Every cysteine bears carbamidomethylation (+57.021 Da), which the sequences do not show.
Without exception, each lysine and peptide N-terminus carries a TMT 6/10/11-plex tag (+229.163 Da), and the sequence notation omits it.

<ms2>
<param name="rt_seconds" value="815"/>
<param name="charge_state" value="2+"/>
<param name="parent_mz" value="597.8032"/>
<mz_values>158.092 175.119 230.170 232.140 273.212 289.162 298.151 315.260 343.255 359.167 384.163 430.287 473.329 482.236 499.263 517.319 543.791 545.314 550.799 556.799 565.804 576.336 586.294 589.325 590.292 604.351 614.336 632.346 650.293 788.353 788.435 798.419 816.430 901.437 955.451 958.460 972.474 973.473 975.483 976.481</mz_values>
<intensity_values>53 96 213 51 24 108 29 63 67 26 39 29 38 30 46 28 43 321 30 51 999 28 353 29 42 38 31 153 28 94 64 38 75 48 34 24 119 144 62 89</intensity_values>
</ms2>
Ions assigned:
y1-NH3	158.092
y1	175.119
tag ion	230.170
y2	232.140
a1	315.260
b1	343.255
b2	430.287
y5-CH4SO	499.263
a3	517.319
b3	545.314
prec-CH4SO++	565.804
y6-CH4SO	586.294
a4	604.351
b4-H2O	614.336
b4	632.346
y6	650.293
y8-CH4SO	788.353
a6	788.435
b6-H2O	798.419
b6	816.430
Peptide call: LSDSPSM(ox)GR, 99%
Mods: oxidation on M7 | Molecular formula: C45[13C]4H84N13[15N]O18S | Calculated monoisotopic mass: 1193.5913 Da | Mass error: +0.4 ppm | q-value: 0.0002 | Source protein: Protocadherin 7 (Pcdh7, A0A8I6AB03) | Residues: 971-979 | Protein's organism: Rattus norvegicus | Stretches of unproven order: P5-S6

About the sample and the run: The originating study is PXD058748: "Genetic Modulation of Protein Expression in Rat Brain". The sample was taken from Rattus norvegicus. The sample: material: whole brain. Digestion of the proteins employed trypsin. Acquired on Orbitrap Fusion with HCD.